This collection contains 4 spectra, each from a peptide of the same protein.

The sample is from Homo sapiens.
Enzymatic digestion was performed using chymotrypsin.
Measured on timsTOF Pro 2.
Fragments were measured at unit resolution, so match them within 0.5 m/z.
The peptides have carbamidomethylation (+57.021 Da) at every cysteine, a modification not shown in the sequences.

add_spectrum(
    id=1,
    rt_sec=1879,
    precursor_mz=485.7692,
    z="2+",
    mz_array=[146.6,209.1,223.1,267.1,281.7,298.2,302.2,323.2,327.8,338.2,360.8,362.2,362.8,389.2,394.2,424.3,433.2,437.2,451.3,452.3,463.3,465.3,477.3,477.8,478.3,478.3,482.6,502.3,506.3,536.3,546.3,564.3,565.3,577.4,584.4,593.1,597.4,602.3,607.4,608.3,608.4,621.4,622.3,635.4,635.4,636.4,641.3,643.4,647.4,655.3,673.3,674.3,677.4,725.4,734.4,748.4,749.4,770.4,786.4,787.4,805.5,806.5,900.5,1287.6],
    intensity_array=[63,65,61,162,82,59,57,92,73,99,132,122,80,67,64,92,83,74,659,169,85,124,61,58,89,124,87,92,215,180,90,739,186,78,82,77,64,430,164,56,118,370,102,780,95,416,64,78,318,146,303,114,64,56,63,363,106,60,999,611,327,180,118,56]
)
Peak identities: [(223.1, "y2"), (298.2, "b3"), (465.3, "y4"), (478.3, "a5"), (506.3, "b5"), (584.4, "y5-18"), (602.3, "y5"), (607.4, "a6"), (635.4, "b6"), (655.3, "y6-18"), (673.3, "y6"), (674.3, "y6 13C"), (748.4, "b7"), (749.4, "b7 13C"), (786.4, "y7"), (787.4, "y7 13C"), (805.5, "b8"), (806.5, "b8 13C")]
First choice: ALLAHEIGF 99%

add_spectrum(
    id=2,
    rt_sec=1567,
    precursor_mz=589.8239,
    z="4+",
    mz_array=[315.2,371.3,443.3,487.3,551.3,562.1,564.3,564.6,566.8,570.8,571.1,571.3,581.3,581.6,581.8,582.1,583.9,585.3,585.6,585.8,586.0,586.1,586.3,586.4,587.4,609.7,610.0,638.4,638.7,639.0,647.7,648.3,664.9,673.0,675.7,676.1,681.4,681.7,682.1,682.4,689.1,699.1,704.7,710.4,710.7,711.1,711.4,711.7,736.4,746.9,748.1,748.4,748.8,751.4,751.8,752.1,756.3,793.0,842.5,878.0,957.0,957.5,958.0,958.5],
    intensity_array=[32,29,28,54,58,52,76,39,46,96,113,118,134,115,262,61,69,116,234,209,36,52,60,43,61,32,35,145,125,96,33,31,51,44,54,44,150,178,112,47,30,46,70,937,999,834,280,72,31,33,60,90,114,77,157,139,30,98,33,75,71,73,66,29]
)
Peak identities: [(315.2, "b3"), (585.6, "precursor-18(4+)"), (587.4, "y5"), (638.4, "y17(3+)"), (681.7, "y18(3+)"), (710.7, "y19(3+)"), (793.0, "y13(2+)"), (842.5, "y14(2+)"), (878.0, "y15(2+)"), (957.0, "y17(2+)")]
First choice: NLSESAAVKEILKEQENRKGL 99%

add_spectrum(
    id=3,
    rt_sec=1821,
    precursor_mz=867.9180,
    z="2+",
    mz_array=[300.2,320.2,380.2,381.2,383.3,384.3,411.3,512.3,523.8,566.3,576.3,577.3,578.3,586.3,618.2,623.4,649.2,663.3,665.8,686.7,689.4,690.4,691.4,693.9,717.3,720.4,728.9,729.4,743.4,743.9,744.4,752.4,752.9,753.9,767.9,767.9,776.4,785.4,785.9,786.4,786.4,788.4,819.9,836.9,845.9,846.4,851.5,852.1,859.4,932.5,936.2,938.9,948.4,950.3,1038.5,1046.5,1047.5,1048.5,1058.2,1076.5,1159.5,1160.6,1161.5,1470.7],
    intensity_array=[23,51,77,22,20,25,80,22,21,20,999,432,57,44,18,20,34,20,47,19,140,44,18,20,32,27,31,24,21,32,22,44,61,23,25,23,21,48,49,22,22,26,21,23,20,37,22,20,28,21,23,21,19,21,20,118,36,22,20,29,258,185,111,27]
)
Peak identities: [(300.2, "a4"), (380.2, "y3"), (381.2, "y3 13C"), (576.3, "y5"), (577.3, "y5 13C"), (586.3, "b6"), (689.4, "y6"), (690.4, "y6 13C"), (717.3, "b7"), (788.4, "y7"), (846.4, "b8"), (1046.5, "b10"), (1047.5, "b10 13C"), (1159.5, "b11"), (1160.6, "b11 13C"), (1470.7, "b14")]
First choice: AKGAEEMETVIPVDVM[Oxidation] 99%

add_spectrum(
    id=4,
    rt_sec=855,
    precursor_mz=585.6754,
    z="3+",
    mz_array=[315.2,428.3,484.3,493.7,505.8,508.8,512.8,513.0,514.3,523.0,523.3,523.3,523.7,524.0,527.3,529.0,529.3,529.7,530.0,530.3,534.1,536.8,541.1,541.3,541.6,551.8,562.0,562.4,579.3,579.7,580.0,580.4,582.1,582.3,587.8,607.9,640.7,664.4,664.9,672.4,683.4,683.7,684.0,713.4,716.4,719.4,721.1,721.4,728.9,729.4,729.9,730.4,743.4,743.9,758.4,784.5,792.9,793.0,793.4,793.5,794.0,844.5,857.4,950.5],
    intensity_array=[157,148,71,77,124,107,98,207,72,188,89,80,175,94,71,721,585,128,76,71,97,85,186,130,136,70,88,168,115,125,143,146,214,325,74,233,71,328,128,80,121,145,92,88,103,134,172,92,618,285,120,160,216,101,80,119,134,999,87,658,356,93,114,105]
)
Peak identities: [(428.3, "b4"), (529.0, "y13(3+)"), (541.3, "b5"), (580.0, "precursor-18(3+)"), (607.9, "y10(2+)"), (664.4, "y11(2+)"), (716.4, "y6"), (728.9, "y12(2+)"), (793.0, "y13(2+)"), (844.5, "y7")]
First choice: AVKEILKEQENRKGL 99%

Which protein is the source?
Parkinson disease protein 7 (PARK7, Q99497).

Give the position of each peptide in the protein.
AKGAEEMETVIPVDVM (11-26), NLSESAAVKEILKEQENRKGL (81-101), AVKEILKEQENRKGL (87-101), ALLAHEIGF (111-119).

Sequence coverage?
Coverage = 46/189 residues = 24%.